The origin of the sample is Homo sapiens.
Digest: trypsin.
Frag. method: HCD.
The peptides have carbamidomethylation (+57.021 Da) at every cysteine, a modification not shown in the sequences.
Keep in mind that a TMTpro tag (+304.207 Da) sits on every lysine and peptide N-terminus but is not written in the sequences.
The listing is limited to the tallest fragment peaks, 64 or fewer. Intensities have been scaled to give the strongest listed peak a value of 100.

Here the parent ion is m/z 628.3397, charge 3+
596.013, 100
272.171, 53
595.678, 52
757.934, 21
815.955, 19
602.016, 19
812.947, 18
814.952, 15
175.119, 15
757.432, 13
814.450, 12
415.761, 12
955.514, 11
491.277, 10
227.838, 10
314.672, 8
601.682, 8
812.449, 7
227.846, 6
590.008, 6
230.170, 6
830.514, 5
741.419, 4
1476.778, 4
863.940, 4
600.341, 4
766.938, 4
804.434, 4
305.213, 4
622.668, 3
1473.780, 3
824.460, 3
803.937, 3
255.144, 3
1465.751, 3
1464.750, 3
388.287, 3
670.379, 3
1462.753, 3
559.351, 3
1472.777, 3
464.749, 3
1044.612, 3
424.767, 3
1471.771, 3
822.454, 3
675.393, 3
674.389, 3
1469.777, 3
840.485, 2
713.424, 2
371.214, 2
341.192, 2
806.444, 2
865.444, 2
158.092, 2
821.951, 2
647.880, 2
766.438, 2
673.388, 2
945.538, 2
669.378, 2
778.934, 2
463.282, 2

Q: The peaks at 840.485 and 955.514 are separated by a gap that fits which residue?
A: Between the peaks lies a gap of 115.029, matching aspartate (D), for which the residue mass is 115.027.

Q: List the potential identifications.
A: GEHLVDGKS(ph)PR [confident, 99%]

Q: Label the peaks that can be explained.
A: 158.092: y1-17, 175.119: y1, 255.144: y2-17, 272.171: y2, 305.213: intact tag, 314.672: b3^2, 341.192: y3-98, 371.214: b4^2, 415.761: y5-98^2, 463.282: a2, 464.749: y5^2, 491.277: b2, 595.678: prec-98^3, 596.013: prec-98^3 13C, 600.341: a3, 622.668: prec-17^3, 647.880: y9-98^2, 713.424: a4, 741.419: b4, 757.432: b9-98^2, 757.934: b9-98^2 13C, 830.514: y5-98, 840.485: b5, 945.538: y6-98, 955.514: b6, 1044.612: y7-98

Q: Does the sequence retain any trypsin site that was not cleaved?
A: Missed sites: 1, after K8.

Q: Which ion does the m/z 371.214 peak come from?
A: m/z 371.214 is b4^2: the first 4 residues (GEHL), charge 2+.

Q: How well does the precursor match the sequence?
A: Against the calculated m/z of 628.3392, the error is +0.7 ppm.